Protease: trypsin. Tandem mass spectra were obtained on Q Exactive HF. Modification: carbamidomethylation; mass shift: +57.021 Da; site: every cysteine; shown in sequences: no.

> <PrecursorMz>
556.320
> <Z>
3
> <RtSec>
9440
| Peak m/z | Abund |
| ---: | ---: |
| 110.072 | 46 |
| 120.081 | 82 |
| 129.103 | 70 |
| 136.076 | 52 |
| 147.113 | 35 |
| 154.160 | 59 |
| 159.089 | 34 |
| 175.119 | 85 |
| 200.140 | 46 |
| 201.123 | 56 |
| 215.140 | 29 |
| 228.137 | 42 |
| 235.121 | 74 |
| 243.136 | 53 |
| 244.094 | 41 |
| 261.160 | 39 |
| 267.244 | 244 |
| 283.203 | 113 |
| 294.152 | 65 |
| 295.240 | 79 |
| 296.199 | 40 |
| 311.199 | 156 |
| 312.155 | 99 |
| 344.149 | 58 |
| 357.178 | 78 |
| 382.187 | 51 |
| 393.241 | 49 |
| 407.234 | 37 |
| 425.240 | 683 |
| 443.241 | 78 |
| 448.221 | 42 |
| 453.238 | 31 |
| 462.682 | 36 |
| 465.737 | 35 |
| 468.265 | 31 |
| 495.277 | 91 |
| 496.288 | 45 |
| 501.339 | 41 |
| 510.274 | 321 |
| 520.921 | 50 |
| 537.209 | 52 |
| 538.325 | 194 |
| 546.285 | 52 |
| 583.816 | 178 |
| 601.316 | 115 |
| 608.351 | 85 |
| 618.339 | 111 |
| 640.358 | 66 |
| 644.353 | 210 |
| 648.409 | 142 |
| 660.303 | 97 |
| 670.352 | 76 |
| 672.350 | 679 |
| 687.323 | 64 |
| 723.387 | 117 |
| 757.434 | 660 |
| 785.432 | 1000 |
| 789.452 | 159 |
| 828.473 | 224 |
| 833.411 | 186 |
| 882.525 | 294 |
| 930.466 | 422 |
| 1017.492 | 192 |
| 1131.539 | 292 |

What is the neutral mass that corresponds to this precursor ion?
In daltons, 1665.938, from (m/z − 1.00728) × 3.

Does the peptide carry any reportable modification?
No reportable modification.

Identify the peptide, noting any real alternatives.
RPFEAAIPHFILQK 99%

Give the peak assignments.
Imm-H (110.072), Imm-F (120.081), y1-H2O+ (129.103), y1+ (147.113), int(PHF) (382.187), y6++ (393.241), int(IPHF) (495.277), y4+ (501.339), b9++ (510.274), b10++ (583.816), b5+ (601.316), b11++ (640.358), a6+ (644.353), y5+ (648.409), b6+ (672.350), a7+ (757.434), b7+ (785.432), y7+ (882.525)

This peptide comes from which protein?
Rhoptry protein ROP15 (BN1205_009170, B9QHX6, Toxoplasma gondii), residues 223 to 236.

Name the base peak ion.
The peak at m/z 785.432 is b7+: the first 7 residues (RPFEAAI), charge 1+.

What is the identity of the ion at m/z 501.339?
Ion: y4+. m/z: 501.339. Corresponds to the last 4 residues (ILQK), charge 1+.

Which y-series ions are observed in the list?
y1, y4, y5, y6 and y7.